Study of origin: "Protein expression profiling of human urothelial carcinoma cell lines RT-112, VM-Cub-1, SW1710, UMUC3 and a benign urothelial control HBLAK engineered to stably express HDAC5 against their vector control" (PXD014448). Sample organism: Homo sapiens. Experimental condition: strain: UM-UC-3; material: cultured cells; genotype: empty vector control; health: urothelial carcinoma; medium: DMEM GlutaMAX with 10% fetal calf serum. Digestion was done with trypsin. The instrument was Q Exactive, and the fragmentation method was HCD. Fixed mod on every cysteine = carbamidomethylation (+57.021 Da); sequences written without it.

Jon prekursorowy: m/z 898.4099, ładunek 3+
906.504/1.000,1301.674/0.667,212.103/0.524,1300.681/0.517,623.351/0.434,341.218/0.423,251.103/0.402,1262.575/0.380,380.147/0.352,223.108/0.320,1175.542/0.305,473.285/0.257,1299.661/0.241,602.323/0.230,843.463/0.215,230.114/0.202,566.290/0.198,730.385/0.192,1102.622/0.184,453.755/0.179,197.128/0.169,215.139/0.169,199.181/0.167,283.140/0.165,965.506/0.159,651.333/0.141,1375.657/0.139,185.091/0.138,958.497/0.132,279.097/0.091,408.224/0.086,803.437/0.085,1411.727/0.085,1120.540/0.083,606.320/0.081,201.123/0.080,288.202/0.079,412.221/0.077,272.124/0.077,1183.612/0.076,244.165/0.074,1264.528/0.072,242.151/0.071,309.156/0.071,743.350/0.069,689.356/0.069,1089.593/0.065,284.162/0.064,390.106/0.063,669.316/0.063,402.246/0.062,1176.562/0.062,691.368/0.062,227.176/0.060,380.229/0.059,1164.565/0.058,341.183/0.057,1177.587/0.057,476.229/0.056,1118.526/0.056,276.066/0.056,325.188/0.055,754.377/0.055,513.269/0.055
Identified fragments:
212.103 → b3-H2O
230.114 → b3
242.151 → internal LAG
288.202 → y2
325.188 → b4-H2O
390.106 → internal NCD
402.246 → y3
473.285 → y4
602.323 → y5
669.316 → b8-H2O
730.385 → y6
843.463 → y7
958.497 → y8
1118.526 → y9
1175.542 → y10
1262.575 → y11
1375.657 → y12
Best candidate: GATLAGTDLENCDLSGCDLQEANLR (99%)
PTMs: only the fixed ones
Calculated monoisotopic mass: 2692.2069 Da
Error: +0.4 ppm
Backbone bonds with an ion: 12 of 24
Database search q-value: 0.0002
Protein: BTB/POZ domain-containing protein KCTD9 (KCTD9, Q7L273)
Position in protein: 342-366
Taxon: Homo sapiens
Measured neutral mass: 2692.208 Da
Order taken from the database: G1-T3, L4-D13, L24-R25